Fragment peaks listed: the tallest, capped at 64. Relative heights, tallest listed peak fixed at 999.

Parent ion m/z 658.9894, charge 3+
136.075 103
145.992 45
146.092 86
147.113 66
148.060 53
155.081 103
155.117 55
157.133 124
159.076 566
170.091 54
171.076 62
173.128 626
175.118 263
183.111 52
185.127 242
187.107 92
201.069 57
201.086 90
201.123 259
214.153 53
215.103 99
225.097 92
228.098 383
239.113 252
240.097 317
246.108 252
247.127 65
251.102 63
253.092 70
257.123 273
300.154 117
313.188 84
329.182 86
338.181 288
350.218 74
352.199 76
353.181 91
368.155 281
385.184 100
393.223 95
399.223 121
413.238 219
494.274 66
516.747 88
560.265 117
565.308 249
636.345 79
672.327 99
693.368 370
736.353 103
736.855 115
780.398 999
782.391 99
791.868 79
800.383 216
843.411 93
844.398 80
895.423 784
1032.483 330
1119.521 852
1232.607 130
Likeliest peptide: SASLQQQISHDSGAATFAR, probability 0.99
Elemental formula: C82H131N27O30; Calculated mass: 1973.9555 Da; Precursor mass error: -4.6 ppm; Intensity explained: 70%; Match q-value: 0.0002; Species: Homo sapiens; Residues whose order the peaks leave open: S1-A2, L4-Q7, F17-A18
Peak annotations: y1 at 175.12, y3 at 393.22, y4 at 494.27, y5 at 565.31, y6 at 636.35, y7 at 693.37, y8 at 780.40, y9 at 895.42, y10 at 1032.48, y10 2+ at 516.75, y11 at 1119.52, y11 2+ at 560.27, y12 at 1232.61, b2 at 159.08, b3 at 246.11, b16 2+ at 791.87, y7-H2O 2+ at 338.18, y13-NH3 2+ at 672.33, y14-NH3 2+ at 736.35, y15-NH3 2+ at 800.38, b3-H2O at 228.10, internal SL-CO at 173.13, internal SL-H2O at 183.11, internal SL at 201.12, internal SH at 225.10, internal HD at 253.09, internal QQ at 257.12, internal SLQ at 329.18, internal QQQ at 385.18, y14-NH3 2+ iso1 at 736.86

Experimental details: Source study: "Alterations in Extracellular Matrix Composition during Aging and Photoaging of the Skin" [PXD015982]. The sample is from Homo sapiens. The proteins underwent trypsin digestion. Tandem mass spectra were obtained on LTQ Orbitrap Velos.